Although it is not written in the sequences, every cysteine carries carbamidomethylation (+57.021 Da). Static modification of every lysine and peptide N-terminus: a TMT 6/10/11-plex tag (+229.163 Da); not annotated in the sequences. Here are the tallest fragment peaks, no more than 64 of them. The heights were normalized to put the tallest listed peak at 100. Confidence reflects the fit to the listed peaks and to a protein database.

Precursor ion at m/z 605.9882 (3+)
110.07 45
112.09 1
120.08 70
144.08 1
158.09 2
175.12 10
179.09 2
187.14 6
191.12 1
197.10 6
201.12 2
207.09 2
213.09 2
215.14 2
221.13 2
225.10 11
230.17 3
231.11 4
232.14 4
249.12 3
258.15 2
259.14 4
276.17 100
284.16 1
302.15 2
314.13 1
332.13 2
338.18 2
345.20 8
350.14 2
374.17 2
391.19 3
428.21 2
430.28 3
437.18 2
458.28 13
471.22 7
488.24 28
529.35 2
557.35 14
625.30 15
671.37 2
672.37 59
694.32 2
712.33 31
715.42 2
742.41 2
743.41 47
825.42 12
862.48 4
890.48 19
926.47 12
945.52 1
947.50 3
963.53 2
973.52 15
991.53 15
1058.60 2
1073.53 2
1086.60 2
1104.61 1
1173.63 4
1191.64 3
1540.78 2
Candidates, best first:
* DLVDAFTISHPDTR (very high, 99%)
Modifications: only the fixed ones; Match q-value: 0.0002; Protein match: Collagen alpha-3(VI) chain (NEMVEDRAFT_v1g213152, A7SJB7); Taxon: Nematostella vectensis; Neutral mass: 1814.943 Da
Annotation:
y1: 175.12
y2: 276.17
y3: 391.19
y4: 488.24
y5: 625.30
y6: 712.33
y7: 825.42
y8: 926.47
y9: 1073.53
b1: 345.20
b2: 458.28
b3: 557.35
b4: 672.37
b5: 743.41
b6: 890.48
b7: 991.53
b8: 1104.61
b9: 1191.64
b12: 1540.78
y1-17: 158.09
y2-18: 258.15
y2-17: 259.14
y3-17: 374.17
y4-17: 471.22
y6-18: 694.32
b7-18: 973.52
b8-18: 1086.60
b9-18: 1173.63
a2: 430.28
a3: 529.35
a5: 715.42
a6: 862.48
a7: 963.53
internal-TI-28: 187.14
internal-SH-28: 197.10
internal-IS: 201.12
internal-SH-18: 207.09
internal-PD: 213.09
internal-TI: 215.14
internal-FT-28: 221.13
internal-SH: 225.10
internal-FT-18: 231.11
internal-FT: 249.12
internal-PDT: 314.13
internal-ISH: 338.18
internal-HPD: 350.14
internal-SHPD: 437.18
H immonium: 110.07
R-17 immonium: 112.09
F immonium: 120.08
intact tag: 230.17

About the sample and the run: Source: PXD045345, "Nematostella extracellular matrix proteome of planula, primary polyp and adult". Species sampled: Nematostella vectensis. Conditions of this sample: material: decellularized mesoglea (extracellular matrix). enzyme=trypsin. MS used: Q Exactive.